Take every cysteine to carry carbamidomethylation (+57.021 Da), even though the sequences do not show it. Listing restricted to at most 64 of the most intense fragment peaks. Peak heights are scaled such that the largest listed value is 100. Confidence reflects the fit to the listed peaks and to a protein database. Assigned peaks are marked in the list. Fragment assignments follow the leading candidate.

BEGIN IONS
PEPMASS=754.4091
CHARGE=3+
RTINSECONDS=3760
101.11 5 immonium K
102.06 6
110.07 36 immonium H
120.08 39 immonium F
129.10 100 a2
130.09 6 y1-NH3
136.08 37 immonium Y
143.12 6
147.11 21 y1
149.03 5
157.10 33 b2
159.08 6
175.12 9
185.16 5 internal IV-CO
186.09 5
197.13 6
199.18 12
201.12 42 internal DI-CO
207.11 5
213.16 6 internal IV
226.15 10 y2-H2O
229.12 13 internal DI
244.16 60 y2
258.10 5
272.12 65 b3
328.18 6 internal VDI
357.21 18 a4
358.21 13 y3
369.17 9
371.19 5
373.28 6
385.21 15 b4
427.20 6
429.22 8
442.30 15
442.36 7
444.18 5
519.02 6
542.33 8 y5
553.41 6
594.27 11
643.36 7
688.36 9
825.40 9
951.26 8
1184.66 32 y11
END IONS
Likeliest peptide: GVDIVVGYHHPDLGFLAINPK
How sure: 0.90
PTMs: none
Calculated monoisotopic mass: 2260.2004 Da
Backbone bonds with an ion: 8 of 20
Neutral mass: 2260.205 Da
Order not fixed by the main ion series: G1-V2, V5-H10, P11-L16, A17-I18

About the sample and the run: Conditions of this sample: material: cell pellet. Protease: trypsin. Source instrument: Q Exactive.